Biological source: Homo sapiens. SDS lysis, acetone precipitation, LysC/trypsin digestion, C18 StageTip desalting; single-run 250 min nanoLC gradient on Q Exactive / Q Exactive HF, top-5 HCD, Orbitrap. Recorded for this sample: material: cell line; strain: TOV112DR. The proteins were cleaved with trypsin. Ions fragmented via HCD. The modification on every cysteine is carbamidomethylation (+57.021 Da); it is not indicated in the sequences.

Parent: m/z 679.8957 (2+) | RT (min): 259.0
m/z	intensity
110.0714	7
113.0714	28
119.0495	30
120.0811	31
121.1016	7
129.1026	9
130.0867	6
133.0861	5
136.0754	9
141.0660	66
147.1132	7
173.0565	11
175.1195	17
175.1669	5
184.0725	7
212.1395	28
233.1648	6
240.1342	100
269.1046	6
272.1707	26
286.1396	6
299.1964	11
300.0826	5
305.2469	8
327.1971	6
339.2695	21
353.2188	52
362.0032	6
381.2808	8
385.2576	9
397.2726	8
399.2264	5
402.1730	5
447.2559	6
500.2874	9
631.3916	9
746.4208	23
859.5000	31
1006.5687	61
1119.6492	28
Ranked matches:
1. [Carbamyl]-PVIFLDVFLPR - very strong, 99%
Monoisotopic mass: 1357.7758 Da
Error: +0.8 ppm
Intensity explained: 71%
Protein: DNA-dependent protein kinase catalytic subunit (PRKDC, P78527)
Measured neutral mass: 1357.777 Da
Order not shown by the fragments: V7-F8
Ions assigned: 113.0714: a1; 120.0811: imm. F; 141.0660: b1; 175.1195: y1; 212.1395: a2; 240.1342: b2; 272.1707: y2; 353.2188: b3; 385.2576: y3; 500.2874: b4; 631.3916: y5; 746.4208: y6; 859.5000: y7; 1006.5687: y8; 1119.6492: y9